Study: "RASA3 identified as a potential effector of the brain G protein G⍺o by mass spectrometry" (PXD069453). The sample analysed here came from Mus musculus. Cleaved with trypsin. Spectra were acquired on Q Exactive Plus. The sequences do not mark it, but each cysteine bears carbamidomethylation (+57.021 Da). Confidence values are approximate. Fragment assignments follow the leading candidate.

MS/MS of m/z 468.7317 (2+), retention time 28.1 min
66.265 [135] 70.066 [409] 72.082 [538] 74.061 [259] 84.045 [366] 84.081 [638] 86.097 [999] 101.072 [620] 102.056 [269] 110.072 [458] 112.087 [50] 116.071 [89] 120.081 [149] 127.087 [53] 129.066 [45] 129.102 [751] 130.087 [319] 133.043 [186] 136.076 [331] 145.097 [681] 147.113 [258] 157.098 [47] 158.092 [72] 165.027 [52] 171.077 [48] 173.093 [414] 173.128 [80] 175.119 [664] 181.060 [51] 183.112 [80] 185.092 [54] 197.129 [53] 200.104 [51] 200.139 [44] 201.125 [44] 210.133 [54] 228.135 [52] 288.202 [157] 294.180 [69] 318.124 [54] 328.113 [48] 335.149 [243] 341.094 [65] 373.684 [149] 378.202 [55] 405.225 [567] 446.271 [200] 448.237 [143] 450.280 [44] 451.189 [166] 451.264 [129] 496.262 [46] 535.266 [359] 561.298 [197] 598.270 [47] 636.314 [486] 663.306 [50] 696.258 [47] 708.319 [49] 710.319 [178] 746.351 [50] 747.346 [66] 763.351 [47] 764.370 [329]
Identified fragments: 74.06 a1, 84.05 Q-NH3 immonium, 86.10 L/I immonium, 101.07 Q immonium, 112.09 R-NH3 immonium, 133.04 C(cam) immonium, 145.10 a2, 158.09 y1-NH3, 173.09 b2, 175.12 y1, 318.12 y2-NH3, 335.15 y2, 373.68 y6-H2O^2, 448.24 y3, 535.27 y4, 636.31 y5, 747.35 y6-NH3, 764.37 y6
Suggested sequence: TAQTSICR
Match confidence: very strong, 99%
Lower-ranked matches: nothing close
Elemental formula: C36H65N13O14S | Calculated mass: 935.4495 Da | Cleavages seen: 6 of 7 | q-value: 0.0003 | Organism: Mus musculus | Neutral mass: 935.449 Da